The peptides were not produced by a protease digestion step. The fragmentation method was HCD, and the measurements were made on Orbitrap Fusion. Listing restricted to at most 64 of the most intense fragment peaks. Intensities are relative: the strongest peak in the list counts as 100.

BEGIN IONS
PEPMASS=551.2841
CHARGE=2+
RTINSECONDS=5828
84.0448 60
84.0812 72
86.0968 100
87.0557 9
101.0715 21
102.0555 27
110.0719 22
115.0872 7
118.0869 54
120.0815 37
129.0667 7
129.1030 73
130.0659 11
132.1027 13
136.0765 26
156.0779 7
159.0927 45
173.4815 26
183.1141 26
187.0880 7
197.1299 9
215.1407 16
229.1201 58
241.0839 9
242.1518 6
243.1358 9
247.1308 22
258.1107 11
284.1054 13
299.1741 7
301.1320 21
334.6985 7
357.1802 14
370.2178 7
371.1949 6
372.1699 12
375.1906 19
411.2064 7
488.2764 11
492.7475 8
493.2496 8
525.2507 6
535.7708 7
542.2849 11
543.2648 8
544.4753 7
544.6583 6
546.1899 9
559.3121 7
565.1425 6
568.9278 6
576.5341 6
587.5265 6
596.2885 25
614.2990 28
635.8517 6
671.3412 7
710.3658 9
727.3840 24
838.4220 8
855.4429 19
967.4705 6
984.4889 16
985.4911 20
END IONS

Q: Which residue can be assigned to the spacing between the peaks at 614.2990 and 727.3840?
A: Difference 113.0850, in line with leucine or isoleucine (L/I) (residue mass 113.0841).

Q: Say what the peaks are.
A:
immonium E-18	84.04
immonium L/I	86.10
immonium N	87.06
immonium Q	101.07
a1	102.06
y1	118.09
immonium W	159.09
a2	215.14
y2-18	229.12
internal-LQ	242.15
b2	243.14
y2	247.13
internal-QE	258.11
internal-NAL	299.17
internal-WN	301.13
y3-18	357.18
internal-LQE	371.19
internal-WNA	372.17
y3	375.19
b3-18	411.21
y4	488.28
b4-18	525.25
prec-18(2+)	542.28
b4	543.26
y5	559.31
b5-18	596.29
b5	614.30
b6	727.38
b7-17	838.42
b7	855.44
b8	984.49
b8 isotope	985.49

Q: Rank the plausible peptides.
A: ELWNALQEV (confidence 0.99)